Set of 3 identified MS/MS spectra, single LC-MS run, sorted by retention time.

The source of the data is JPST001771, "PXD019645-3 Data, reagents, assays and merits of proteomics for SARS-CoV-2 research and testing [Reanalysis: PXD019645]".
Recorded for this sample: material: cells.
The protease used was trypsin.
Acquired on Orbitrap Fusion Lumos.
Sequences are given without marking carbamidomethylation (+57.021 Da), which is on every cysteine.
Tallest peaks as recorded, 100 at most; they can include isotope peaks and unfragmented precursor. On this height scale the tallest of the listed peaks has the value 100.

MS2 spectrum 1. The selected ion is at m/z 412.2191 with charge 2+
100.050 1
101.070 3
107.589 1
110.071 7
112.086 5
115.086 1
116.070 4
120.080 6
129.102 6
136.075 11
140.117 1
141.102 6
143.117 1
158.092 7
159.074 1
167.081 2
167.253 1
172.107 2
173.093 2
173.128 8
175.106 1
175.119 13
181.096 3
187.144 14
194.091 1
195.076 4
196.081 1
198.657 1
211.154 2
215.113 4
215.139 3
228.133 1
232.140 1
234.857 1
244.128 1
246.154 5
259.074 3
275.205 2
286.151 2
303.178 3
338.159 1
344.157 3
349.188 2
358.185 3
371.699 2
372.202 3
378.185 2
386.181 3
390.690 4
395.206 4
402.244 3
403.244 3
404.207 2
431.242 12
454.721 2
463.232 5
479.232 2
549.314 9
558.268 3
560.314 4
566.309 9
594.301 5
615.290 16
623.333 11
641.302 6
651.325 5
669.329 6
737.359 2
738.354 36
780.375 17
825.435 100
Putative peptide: HHFVAGR 90%
Chemical formula: C37H54N14O8
Precursor mass error: -1.5 ppm
Order not fixed by the main ion series: none
Labelled peaks: H immonium 110.071, R-NH3 immonium 112.086, F immonium 120.080, y1-NH3 158.092, y1 175.119, y2-NH3 215.113, y2 232.140, y3-NH3 286.151, y3 303.178, y4 402.244, y5 549.314

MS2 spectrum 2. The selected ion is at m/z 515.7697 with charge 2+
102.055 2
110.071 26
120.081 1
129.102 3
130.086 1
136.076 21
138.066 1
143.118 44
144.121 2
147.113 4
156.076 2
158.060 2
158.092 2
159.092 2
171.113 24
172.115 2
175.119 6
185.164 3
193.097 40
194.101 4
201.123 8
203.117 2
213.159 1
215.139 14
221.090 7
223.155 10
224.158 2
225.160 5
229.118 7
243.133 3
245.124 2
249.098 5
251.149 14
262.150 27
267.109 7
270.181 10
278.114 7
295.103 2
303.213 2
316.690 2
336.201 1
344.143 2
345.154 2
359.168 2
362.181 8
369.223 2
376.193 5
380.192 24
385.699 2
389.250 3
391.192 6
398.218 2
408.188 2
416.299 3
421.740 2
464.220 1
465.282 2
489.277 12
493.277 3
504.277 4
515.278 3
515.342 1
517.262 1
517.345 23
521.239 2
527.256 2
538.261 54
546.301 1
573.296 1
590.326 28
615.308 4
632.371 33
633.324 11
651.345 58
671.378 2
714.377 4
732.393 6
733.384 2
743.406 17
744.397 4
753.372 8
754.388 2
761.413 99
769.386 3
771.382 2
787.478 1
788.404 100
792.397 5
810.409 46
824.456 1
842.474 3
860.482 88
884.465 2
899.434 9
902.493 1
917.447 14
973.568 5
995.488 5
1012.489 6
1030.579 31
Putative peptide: LEHLFESR 99%
Chemical formula: C46H71N13O14
Precursor mass error: +0.5 ppm
Order not fixed by the main ion series: none
Labelled peaks: E immonium 102.055, H immonium 110.071, F immonium 120.081, y1-NH3 158.092, y1 175.119, a2 215.139, b2 243.133, y2-NH3 245.124, y2 262.150, b3-H2O 362.181, b6-H2O(2+) 376.193, b3 380.192, y6-H2O(2+) 385.699, y3 391.192, internal HLF 398.218, a4 465.282, b4 493.277, y4-NH3 521.239, internal EHLF 527.256, y4 538.261, y5 651.345, b6 769.386, y6-NH3 771.382, y6 788.404, y7-H2O 899.434, y7 917.447

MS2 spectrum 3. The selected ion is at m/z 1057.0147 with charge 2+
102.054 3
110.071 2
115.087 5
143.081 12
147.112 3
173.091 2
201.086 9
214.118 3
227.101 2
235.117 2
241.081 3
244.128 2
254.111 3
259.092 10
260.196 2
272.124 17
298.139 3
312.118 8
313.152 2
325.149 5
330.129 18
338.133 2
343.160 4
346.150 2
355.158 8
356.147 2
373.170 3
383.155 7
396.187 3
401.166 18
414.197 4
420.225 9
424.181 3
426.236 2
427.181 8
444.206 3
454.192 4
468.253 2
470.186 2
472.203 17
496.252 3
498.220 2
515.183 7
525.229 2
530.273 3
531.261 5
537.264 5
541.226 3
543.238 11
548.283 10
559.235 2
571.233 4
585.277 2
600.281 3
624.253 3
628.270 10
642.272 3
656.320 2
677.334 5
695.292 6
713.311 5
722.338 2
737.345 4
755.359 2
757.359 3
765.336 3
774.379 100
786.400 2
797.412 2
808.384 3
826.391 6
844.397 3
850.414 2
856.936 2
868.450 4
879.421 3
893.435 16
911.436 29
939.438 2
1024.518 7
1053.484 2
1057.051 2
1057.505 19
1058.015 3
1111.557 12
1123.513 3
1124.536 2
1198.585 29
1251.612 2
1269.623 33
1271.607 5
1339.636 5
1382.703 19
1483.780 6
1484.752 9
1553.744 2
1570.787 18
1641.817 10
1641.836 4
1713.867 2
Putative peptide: AAEEAASTLASSIHPEQCIK 99%
Chemical formula: C88H145N25O33S
Precursor mass error: -0.4 ppm
Order not fixed by the main ion series: S7-T8
Labelled peaks: E immonium 102.054, H immonium 110.071, a2 115.087, b2 143.081, y1 147.112, internal AE-CO 173.091, internal AE 201.086, internal PE 227.101, internal HP 235.117, internal EE-H2O 241.081, a3 244.128, b3-H2O 254.111, internal EE 259.092, y2 260.196, b3 272.124, internal AEE-H2O 312.118, internal AEE 330.129, internal PEQ 355.158, a4 373.170, b4-H2O 383.155, b4 401.166, y3 420.225, a5 444.206, b5-H2O 454.192, b5 472.203, b6-H2O 525.229, y4-H2O 530.273, y4-NH3 531.261, b6 543.238, y4 548.283, internal PEQCI 628.270, y5 677.334, b8-H2O 713.311, y6-NH3 757.359, y6 774.379, b9-H2O 826.391, b9 844.397, y16(2+) 856.936, y7-H2O 893.435, y7 911.436, y8 1024.518, y9 1111.557, y10 1198.585, y11-H2O 1251.612, y11 1269.623, b14 1339.636, y12 1382.703, y14-NH3 1553.744, y14 1570.787, y15 1641.836